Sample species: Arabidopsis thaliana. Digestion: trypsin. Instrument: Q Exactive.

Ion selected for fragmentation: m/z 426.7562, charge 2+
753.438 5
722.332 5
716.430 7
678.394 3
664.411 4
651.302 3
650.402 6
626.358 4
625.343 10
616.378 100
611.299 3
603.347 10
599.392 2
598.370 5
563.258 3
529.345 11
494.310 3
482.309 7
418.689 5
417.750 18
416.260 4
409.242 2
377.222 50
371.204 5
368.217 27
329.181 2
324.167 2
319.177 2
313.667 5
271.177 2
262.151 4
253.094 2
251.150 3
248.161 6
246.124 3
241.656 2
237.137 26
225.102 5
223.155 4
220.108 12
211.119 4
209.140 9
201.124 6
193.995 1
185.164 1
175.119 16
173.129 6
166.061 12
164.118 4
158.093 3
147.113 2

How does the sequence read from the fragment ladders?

The precursor sits at m/z 426.7562 with charge 2+, so the neutral mass is 851.498 Da.

Beginning at water plus a proton (19.018), read the y ions from the C-terminus:
y1 175.119: +156.101 = R
y3 416.260: +241.141 = a gap, perhaps L/I + Q
y4 529.345: +113.085 = L/I
y5 616.378: +87.033 = S
y6 753.438: +137.060 = H
From the final y ion to the whole peptide (MH+): 99.07 = V

b-ion series, N-terminus onward, starting at 1.007 (a proton):
b2 237.137: +236.130 = a gap, perhaps H + V
b3 324.167: +87.030 = S
b ion 678.394: +354.227 = a gap that this step does not resolve
From: last b ion; to: whole peptide (MH+ - H2O); difference: 156.10 = R

Putting the steps together: VHSL[241.141]R. This is not a full sequence. Any L could be I.

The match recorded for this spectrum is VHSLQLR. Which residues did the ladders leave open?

241.141 Da is QL, whose residues add up to 241.143.
Its calculated mass is 851.498 Da, and the precursor gives 851.498.

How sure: 99%
Ion assignments: 175.119 = y1, 416.260 = y3, 529.345 = y4, 616.378 = y5, 753.438 = y6, 377.222 = y6 2+, 237.137 = b2, 324.167 = b3, 678.394 = b6, 158.093 = y1-NH3, 271.177 = y2-NH3, 598.370 = y5-H2O, 368.217 = y6-H2O 2+, 209.140 = a2, 650.402 = a6, 417.750 = p-H2O 2+, 173.129 = SL-CO internal, 201.124 = SL internal, 329.181 = SLQ internal